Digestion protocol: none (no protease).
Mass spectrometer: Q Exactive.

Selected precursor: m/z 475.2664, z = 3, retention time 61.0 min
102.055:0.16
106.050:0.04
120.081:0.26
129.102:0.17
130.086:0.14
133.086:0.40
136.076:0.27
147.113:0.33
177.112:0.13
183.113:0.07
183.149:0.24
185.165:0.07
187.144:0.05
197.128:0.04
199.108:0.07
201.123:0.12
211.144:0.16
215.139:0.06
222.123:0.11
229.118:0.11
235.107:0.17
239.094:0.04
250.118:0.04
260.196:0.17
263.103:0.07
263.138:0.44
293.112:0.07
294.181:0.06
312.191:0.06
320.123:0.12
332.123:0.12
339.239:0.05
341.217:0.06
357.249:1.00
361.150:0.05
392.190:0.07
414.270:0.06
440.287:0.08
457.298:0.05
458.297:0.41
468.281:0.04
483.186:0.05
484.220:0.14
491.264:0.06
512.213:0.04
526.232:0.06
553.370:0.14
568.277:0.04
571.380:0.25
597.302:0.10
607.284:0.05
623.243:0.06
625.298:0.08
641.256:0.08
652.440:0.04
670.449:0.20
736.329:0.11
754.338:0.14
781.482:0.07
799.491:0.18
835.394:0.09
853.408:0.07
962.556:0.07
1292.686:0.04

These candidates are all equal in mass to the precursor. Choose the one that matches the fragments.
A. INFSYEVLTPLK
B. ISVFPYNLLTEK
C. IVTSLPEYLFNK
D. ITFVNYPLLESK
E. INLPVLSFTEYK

(A)

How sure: 99%
Peak labels: 102.06 [Imm-E], 120.08 [Imm-F], 129.10 [y1-H2O+], 130.09 [y1-NH3+], 136.08 [Imm-Y], 147.11 [y1+], 183.15 [internal PL-CO], 187.14 [internal LT-CO], 197.13 [internal LT-H2O], 199.11 [internal TP], 201.12 [internal EV-CO], 211.14 [internal PL], 215.14 [internal LT], 229.12 [internal EV], 235.11 [internal FS], 260.20 [y2+], 293.11 [internal YE], 294.18 [internal LTP-H2O], 312.19 [internal LTP], 339.24 [y3-H2O+], 357.25 [y3+], 440.29 [y4-H2O+], 458.30 [y4+], 512.21 [internal NFSY], 553.37 [y5-H2O+], 571.38 [y5+], 597.30 [a5+], 607.28 [b5-H2O+], 625.30 [b5+], 652.44 [y6-H2O+], 670.45 [y6+], 736.33 [b6-H2O+], 754.34 [b6+], 781.48 [y7-H2O+], 799.49 [y7+], 835.39 [b7-H2O+], 853.41 [b7+], 962.56 [y8+], 1292.69 [y11-H2O+]